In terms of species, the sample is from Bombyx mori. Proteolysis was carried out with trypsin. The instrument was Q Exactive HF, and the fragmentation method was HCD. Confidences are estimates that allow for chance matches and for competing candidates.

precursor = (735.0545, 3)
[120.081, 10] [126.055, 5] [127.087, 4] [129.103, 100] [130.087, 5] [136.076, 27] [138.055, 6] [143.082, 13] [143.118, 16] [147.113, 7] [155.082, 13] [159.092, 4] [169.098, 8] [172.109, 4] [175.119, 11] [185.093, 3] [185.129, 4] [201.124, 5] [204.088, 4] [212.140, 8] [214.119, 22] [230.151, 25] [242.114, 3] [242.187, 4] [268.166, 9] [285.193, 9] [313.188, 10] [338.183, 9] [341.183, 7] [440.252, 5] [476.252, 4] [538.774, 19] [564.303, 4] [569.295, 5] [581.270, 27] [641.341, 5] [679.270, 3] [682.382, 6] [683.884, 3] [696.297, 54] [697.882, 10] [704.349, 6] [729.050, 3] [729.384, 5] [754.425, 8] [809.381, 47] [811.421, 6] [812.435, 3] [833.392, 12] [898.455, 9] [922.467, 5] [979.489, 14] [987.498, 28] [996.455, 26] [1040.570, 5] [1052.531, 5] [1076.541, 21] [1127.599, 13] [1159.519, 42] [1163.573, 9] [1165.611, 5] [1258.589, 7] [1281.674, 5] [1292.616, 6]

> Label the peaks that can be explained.
y1 +R = 175.119, y2 +Y = 338.183, y5 +GGE = 581.270, y6 +N(deam) = 696.297, y7 +L = 809.381, y8 +I = 922.467, y9 +G = 979.489, y10 +P = 1076.541, y10 2+ = 538.774, y11 +S = 1163.573, y12 +E = 1292.616, y18 2+ = 987.498, b2 +TK = 230.151, b9 = 1040.570, b10 +S = 1127.599, b10 2+ = 564.303, b12 +PG = 1281.674, b12 2+ = 641.341, b13 2+ +I = 697.882, b14 2+ +L = 754.425, y6-NH3 = 679.270, b2-H2O = 212.140, p-H2O 3+ = 729.050, PG-CO internal = 127.087, PG internal = 155.082, SP internal = 185.093, SPG internal = 242.114, PGI internal = 268.166, KPD internal = 341.183, PDKV internal = 440.252, PDKVE internal = 569.295, PDKVEI internal = 682.382, immonium Y = 136.076, p-H2O 3+ M+1 = 729.384

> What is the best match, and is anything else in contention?
1) TKPDKVEIESPGILN(deam)GGEYR: 0.98